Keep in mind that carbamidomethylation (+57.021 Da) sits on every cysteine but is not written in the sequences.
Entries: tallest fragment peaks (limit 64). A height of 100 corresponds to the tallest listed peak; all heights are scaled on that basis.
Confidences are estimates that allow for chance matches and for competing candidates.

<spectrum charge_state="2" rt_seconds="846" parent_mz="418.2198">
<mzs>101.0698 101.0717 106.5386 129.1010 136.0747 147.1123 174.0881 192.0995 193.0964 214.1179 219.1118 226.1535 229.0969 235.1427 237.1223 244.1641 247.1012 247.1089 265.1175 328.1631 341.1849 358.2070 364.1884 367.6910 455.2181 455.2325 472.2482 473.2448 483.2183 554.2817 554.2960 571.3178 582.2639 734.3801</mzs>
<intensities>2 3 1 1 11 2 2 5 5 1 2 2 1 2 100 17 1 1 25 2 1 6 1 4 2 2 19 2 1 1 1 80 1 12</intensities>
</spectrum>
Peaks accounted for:
147.1123 y1+
244.1641 y2+
358.2070 y3+
472.2482 y4+
571.3178 y5+
734.3801 y6+
367.6910 y6++
265.1175 b2+
364.1884 b3+
129.1010 y1-H2O+
226.1535 y2-H2O+
455.2181 y4-NH3+
554.2960 y5-NH3+
247.1089 b2-H2O+
237.1223 a2+
214.1179 internal-VN
229.0969 internal-NN
328.1631 internal-VNN
136.0747 immonium Y
473.2448 y4+ isotope
Ranked matches: {"TYVNNPK": "confident, 99%"}
Modified residues: none
Chemical formula: C37H58N10O12
Calculated monoisotopic mass: 834.4236 Da
Mass error: +1.8 ppm
Intensity explained: 91%
Bonds covered: 6 of 6
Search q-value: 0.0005
Taxon: Vitis vinifera
Order not shown by the fragments: none

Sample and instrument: Source organism: Vitis vinifera. Experimental condition: material: leaf apoplastic fluid; extract: apoplastic proteins, methanol/ammonium acetate precipitated, in-gel trypsin digest. Protease used: trypsin. Measured on TripleTOF 6600.